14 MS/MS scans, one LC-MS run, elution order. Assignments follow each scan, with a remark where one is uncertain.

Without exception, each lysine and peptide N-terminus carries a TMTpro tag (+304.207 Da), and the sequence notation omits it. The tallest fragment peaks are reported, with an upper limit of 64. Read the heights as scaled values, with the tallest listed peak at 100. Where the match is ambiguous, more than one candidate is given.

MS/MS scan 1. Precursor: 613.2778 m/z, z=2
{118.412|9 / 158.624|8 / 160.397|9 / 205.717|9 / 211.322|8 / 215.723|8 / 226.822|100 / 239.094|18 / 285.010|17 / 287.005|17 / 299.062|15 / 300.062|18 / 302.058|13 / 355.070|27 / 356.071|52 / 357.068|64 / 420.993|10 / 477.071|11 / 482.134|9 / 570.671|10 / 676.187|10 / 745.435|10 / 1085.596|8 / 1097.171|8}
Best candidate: not identified

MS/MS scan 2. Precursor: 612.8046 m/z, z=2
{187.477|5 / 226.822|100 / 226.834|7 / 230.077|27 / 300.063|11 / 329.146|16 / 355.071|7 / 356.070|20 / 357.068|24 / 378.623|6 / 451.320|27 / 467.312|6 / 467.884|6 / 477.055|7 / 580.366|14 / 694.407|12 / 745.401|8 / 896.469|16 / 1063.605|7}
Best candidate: no reliable match

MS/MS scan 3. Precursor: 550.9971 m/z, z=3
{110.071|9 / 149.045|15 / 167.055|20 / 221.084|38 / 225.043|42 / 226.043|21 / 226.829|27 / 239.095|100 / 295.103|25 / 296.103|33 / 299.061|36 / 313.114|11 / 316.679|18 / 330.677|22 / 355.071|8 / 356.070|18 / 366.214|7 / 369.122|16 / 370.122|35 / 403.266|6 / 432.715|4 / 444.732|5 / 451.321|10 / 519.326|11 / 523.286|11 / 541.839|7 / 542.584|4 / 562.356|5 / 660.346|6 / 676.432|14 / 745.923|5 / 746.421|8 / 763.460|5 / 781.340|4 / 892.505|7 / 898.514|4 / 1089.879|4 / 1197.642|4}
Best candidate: unknown

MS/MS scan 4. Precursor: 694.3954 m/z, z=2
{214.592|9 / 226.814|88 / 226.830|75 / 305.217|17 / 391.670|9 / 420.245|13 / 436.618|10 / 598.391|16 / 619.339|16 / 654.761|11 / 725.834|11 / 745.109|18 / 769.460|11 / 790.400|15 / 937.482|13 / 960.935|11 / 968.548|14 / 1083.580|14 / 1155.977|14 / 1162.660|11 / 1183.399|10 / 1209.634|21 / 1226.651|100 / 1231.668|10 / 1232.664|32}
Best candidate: DAQGNFK [60%]
Peak labels: {"305.217": "tag ion", "420.245": "b1", "598.391": "y2", "619.339": "b3", "769.460": "y4", "790.400": "b5", "937.482": "b6", "968.548": "y6"}

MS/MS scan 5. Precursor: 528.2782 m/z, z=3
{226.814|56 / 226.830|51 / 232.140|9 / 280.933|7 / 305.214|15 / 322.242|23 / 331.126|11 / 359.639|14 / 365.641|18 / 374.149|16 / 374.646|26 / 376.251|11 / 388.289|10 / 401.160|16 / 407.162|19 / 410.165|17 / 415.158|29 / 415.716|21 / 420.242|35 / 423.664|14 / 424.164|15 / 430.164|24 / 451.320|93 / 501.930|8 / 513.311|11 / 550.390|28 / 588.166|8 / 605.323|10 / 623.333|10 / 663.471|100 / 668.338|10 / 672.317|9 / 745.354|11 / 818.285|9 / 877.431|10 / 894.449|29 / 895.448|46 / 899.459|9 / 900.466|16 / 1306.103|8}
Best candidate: none found

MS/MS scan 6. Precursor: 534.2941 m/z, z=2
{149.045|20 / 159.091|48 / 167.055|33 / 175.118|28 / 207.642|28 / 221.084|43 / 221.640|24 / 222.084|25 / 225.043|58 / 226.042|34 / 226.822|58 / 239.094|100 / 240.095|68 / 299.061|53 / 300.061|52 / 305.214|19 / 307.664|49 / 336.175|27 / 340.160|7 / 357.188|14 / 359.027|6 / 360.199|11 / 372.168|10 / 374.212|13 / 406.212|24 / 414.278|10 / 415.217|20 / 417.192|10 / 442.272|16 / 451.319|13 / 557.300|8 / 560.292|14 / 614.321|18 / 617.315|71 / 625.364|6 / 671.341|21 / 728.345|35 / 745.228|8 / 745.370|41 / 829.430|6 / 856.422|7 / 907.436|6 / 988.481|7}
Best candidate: not identified
A peptide near this m/z would explain some peaks: HGDGWQGWQAR (3+), giving y1 175.118, y3 374.212, y4 560.292, b3 614.321, y5 617.315, b4 671.341, y6 745.370, y8 988.481

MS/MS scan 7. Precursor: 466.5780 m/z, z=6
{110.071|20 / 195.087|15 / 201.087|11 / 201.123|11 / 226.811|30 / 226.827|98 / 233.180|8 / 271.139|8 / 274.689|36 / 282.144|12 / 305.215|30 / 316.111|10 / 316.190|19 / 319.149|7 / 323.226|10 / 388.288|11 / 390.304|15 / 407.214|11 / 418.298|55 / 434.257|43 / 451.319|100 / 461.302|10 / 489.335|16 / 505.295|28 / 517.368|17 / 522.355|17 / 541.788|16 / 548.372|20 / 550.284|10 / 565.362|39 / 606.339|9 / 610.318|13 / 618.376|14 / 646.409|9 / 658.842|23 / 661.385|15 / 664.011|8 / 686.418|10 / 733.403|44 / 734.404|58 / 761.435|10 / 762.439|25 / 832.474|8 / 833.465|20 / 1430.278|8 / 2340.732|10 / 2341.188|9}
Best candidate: unassigned

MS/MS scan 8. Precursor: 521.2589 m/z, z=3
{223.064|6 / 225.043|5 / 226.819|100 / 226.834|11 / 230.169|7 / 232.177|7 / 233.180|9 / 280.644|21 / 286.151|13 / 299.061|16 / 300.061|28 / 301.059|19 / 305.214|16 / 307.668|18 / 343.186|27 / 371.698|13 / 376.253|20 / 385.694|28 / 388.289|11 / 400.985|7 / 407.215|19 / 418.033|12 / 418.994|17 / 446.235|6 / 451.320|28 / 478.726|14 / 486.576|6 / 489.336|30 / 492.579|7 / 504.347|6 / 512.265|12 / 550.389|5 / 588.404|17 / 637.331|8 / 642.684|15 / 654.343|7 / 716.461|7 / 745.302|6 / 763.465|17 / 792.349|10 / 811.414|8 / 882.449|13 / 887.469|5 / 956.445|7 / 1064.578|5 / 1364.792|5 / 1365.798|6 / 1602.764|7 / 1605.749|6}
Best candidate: unassigned

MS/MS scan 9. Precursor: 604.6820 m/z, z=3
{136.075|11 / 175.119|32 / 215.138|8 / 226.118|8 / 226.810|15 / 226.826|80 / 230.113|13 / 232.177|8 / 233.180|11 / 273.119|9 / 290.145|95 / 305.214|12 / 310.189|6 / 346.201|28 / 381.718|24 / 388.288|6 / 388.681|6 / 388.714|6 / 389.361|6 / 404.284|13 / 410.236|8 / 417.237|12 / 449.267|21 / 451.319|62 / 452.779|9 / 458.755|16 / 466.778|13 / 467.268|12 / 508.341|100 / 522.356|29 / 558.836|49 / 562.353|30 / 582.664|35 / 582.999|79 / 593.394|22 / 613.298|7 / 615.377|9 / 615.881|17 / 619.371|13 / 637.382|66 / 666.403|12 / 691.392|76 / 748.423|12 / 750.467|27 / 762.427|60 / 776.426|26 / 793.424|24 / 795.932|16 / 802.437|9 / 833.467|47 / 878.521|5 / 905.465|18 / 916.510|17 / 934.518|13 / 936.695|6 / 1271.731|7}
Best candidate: unassigned

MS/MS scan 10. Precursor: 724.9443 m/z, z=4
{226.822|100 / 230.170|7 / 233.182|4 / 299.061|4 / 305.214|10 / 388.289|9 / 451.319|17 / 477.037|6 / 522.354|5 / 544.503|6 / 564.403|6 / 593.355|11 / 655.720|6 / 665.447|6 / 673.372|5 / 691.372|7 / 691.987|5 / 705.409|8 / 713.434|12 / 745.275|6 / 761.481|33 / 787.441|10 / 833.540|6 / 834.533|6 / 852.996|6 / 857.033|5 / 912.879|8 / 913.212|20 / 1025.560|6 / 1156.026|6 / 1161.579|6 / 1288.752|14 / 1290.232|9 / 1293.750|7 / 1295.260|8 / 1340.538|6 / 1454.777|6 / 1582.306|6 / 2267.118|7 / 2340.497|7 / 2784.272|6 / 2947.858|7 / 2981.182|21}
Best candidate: no reliable match

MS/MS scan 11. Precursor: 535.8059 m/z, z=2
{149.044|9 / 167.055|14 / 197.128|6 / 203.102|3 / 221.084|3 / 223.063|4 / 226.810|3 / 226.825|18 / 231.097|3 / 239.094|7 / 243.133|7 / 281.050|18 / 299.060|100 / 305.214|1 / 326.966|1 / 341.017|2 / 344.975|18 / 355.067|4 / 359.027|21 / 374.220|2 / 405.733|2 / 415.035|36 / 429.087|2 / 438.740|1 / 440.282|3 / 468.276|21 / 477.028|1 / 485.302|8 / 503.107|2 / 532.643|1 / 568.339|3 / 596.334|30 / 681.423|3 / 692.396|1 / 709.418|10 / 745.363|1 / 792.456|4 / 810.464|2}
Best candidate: no reliable match

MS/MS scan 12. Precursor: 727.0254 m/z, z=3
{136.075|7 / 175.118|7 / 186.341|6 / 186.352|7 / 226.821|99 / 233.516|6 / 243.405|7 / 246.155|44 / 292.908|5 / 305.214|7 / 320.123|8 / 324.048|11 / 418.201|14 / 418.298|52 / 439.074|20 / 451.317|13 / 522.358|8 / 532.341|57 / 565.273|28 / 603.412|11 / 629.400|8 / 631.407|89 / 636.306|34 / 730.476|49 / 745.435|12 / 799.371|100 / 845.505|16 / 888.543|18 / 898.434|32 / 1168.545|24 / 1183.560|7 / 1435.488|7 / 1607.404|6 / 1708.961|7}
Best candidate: unknown

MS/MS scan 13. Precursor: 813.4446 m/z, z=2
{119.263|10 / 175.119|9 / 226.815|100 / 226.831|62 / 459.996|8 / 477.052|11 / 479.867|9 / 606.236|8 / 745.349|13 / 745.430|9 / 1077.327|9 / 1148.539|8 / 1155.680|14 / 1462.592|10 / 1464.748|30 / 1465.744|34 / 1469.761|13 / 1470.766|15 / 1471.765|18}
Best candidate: no reliable match

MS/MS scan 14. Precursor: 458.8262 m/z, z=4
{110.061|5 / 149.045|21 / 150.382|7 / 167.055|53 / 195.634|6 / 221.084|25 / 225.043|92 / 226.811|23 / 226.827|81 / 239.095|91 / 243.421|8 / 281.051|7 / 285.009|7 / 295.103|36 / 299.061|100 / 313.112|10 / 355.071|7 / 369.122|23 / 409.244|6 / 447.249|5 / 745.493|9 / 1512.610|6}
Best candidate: no peptide assigned

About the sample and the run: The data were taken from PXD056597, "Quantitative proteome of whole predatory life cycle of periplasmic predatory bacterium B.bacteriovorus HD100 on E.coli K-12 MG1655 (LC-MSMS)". Origin (species): Bdellovibrio bacteriovorus HD100. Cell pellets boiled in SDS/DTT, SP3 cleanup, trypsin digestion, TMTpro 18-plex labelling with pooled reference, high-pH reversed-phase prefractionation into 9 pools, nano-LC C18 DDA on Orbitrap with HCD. Sample details: strain: HD100 and K-12 MG1655; material: cell pellet; genotype: wild type; medium: Ca/HEPES buffer. The protein sample was treated with trypsin for digestion. The mass spectrometer used for acquisition was Orbitrap Fusion Lumos.